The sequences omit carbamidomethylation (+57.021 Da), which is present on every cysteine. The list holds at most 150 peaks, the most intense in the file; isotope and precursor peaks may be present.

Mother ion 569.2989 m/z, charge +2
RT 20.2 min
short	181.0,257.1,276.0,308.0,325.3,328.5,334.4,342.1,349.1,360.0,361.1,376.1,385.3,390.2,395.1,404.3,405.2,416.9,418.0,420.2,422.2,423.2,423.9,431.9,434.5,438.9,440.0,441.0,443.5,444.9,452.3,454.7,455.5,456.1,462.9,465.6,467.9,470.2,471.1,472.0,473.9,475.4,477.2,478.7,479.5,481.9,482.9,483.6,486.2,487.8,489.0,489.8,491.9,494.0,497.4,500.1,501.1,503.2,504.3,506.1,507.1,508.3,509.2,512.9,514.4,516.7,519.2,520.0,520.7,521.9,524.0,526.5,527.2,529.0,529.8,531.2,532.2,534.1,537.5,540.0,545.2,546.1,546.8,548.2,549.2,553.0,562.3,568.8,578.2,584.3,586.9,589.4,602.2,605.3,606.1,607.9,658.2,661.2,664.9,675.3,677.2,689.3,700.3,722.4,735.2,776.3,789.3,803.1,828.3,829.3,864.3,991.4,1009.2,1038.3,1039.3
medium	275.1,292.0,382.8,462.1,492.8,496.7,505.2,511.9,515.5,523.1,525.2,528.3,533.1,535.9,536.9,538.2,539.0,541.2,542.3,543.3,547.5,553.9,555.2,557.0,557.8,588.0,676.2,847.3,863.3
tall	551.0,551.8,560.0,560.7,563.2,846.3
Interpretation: YQGLAQSDKK
Chance of being right: 0.99
PTMs: none
Explained intensity: 26%
Backbone bonds with an ion: 7 of 9
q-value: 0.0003
From protein: Uncharacterized HTH-type transcriptional regulator YfhH (yfhH, P37767)
Organism: Escherichia coli
Precursor neutral mass: 1136.583 Da
Peak assignments: 846.3 -> y8, 560.7 -> parent-H2O++, 676.2 -> y6, 462.1 -> b4, 863.3 -> b8, 275.1 -> y2, 847.3 -> y8 isotope, 533.1 -> b5, 292.0 -> b2, 505.2 -> a5, 534.1 -> b5 isotope, 477.2 -> y4, 789.3 -> y7, 349.1 -> b3, 462.9 -> b4 isotope, 605.3 -> y5, 828.3 -> y8-H2O, 864.3 -> b8 isotope, 677.2 -> y6 isotope, 661.2 -> b6, 991.4 -> b9, 658.2 -> y6-H2O, 606.1 -> y5 isotope

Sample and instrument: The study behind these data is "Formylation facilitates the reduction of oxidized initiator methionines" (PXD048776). Source species: Escherichia coli. Sample conditions: method: C18 nanoLC, Orbitrap Fusion Lumos, positive mode, DDA CID. The digestion used trypsin. Fragment ions were generated by CID. Expect fragment mass errors of up to 0.5 m/z.